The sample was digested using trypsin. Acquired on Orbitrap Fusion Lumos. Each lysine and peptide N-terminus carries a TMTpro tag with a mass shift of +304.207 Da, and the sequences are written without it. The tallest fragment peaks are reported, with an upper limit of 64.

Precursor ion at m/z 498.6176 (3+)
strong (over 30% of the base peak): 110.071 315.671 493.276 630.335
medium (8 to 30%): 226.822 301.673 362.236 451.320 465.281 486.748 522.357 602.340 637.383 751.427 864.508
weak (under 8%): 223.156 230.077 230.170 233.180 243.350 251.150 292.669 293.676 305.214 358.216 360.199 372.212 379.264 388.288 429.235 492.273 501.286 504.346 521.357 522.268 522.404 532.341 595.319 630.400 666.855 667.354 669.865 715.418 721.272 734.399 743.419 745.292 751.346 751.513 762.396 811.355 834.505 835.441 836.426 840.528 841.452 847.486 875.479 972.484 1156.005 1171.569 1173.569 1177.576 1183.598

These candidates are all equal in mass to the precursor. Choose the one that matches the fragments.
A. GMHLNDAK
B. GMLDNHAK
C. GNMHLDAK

A
b and y ions matched in the spectrum: 16 for A, 9 for B and 8 for C.

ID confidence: secure, 99%
Labelled peaks: 451.320 y1 | 522.357 y2 | 637.383 y3 | 751.427 y4 | 864.508 y5 | 501.286 y6^2 | 362.236 b1 | 493.276 b2 | 630.335 b3 | 315.671 b3^2 | 743.419 b4 | 372.212 b4^2 | 429.235 b5^2 | 972.484 b6 | 486.748 b6^2 | 522.268 b7^2 | 504.346 y2-H2O | 734.399 y4-NH3 | 847.486 y5-NH3 | 465.281 a2 | 602.340 a3 | 223.156 HL-CO internal | 230.077 ND internal | 251.150 HL internal | 110.071 imm. H | 305.214 cleaved tag